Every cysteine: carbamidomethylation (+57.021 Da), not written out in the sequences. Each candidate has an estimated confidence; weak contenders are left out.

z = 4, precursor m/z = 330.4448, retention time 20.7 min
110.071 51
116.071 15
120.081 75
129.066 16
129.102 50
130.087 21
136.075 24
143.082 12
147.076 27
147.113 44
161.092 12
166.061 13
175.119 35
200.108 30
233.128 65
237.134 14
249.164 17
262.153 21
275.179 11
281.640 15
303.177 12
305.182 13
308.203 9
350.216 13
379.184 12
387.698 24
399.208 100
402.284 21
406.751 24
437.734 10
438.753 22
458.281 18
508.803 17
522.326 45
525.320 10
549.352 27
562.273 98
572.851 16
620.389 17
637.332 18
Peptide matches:
* SSTGRPIAFVRK (prob. 0.99)
Precursor error: -1.2 ppm; Matched intensity: 32%; Backbone bonds with an ion: 6 of 11; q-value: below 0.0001; Source protein: SRA stem-loop-interacting RNA-binding protein, mitochondrial (Slirp, Q9D8T7); Protein positions: 14-25
Marked peaks: 120.081 (Imm-F), 129.102 (y1-H2O+), 130.087 (y1-NH3+), 147.076 (a2+), 147.113 (y1+), 275.179 (y4++), 402.284 (y3+), 522.326 (y9++), 549.352 (y4+), 572.851 (y10++), 620.389 (y5+)

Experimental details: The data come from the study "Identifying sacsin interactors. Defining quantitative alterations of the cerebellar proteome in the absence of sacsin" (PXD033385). The study's record names Homo sapiens and Mus musculus. Sample conditions: strain: C57BL/6; material: cerebellum; genotype: wild type; extract: whole tissue lysate (8 M urea); method: Orbitrap Exploris 480. Digested with trypsin. The peptide ions were fragmented by HCD.